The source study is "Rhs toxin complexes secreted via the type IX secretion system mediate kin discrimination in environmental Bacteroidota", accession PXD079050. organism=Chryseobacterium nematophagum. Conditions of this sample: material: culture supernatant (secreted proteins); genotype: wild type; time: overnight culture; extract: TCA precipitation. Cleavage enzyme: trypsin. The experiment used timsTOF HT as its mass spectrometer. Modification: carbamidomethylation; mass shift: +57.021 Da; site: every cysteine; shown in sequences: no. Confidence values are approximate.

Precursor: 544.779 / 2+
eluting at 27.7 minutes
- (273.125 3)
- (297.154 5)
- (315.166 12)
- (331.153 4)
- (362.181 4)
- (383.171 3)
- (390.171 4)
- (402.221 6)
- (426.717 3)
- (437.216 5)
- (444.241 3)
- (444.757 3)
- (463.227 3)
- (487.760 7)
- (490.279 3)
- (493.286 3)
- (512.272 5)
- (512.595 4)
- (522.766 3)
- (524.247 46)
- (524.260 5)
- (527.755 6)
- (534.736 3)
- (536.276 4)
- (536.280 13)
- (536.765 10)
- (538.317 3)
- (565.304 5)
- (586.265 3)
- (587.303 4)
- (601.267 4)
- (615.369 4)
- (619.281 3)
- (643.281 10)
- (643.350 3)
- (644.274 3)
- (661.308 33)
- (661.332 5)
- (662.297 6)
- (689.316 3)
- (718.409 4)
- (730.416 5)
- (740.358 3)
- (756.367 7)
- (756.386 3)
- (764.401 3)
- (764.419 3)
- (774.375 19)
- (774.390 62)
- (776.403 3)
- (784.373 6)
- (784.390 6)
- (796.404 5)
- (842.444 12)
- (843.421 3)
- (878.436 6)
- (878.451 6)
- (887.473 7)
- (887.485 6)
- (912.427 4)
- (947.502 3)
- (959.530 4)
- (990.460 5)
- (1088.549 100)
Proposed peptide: NSIIHSFN[Deamidated]R
How sure: 0.95
Modifications: deamidation on N8
Monoisotopic mass: 1087.5411 Da
Bond coverage: 6 of 8
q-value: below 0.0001
Residues the ladder does not order: F7-R9
Marked peaks: 437.22 is y3, 524.25 is y4, 661.31 is y5, 331.15 is y5++, 774.39 is y6, 887.47 is y7, 444.24 is y7++, 487.76 is y8++, 315.17 is b3, 565.30 is b5, 273.13 is y2-NH3, 644.27 is y5-NH3, 756.39 is y6-H2O, 297.15 is b3-H2O, 1088.55 is p